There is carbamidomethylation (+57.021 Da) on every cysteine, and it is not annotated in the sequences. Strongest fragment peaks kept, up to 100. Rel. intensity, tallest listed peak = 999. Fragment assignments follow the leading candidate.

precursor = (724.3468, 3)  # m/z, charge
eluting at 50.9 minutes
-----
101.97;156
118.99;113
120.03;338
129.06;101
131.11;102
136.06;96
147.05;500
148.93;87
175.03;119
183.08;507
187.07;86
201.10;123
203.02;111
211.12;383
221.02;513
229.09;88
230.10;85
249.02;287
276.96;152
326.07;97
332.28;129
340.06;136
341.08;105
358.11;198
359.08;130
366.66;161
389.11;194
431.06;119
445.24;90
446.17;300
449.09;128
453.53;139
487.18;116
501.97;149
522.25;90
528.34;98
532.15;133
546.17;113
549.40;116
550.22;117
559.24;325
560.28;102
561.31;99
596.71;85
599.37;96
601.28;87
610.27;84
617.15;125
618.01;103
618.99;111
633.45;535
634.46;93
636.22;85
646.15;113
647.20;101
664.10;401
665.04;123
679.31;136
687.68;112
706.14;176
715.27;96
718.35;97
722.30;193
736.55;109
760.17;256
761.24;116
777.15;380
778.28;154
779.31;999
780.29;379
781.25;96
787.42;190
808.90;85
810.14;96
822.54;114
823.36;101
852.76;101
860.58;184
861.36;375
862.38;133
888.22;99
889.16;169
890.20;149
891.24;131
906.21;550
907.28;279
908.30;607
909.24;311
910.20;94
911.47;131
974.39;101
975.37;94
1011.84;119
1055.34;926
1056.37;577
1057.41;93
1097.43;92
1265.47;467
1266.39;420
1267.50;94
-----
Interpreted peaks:
175.03: y1 +R
359.08: y3 +AL
446.17: y4 +S
559.24: y5 +I
722.30: y6 +Y
779.31: y7 +G
908.30: y8 +E
1055.34: y9 +F
528.34: y9(2+)
1265.47: y11 +PI
633.45: y11(2+)
449.09: b3 +CCQ
664.10: b5 +TN
777.15: b6 +I
906.21: b7 +E
760.17: b6-NH3
888.22: b7-H2O
889.16: b7-NH3
718.35: parent-H2O(3+)
120.03: immonium F
136.06: immonium Y
560.28: y5 isotope
665.04: b5 isotope
761.24: b6-NH3 isotope
778.28: b6 isotope
780.29: y7 isotope
907.28: b7 isotope
909.24: y8 isotope
1056.37: y9 isotope
1266.39: y11 isotope
Best candidate: CCQTNIEPIFEGYISALR
Match confidence: firm, 99%
Modified residues: only the fixed ones; Chemical formula: C94H147N25O30S2; Monoisotopic mass: 2170.0187 Da; Error: -0.1 ppm; Protein match: Keratin, type II cuticular Hb2 (KRT82, Q9NSB4); Organism: Homo sapiens

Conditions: Sampled organism(s): Homo sapiens. The sample: material: frozen kidney biopsy tissue; extract: IgG co-immunoprecipitation (protein G beads). For digestion, trypsin was used. For these measurements the instrument was Orbitrap Fusion Lumos. Fragment tolerance: 0.5 m/z.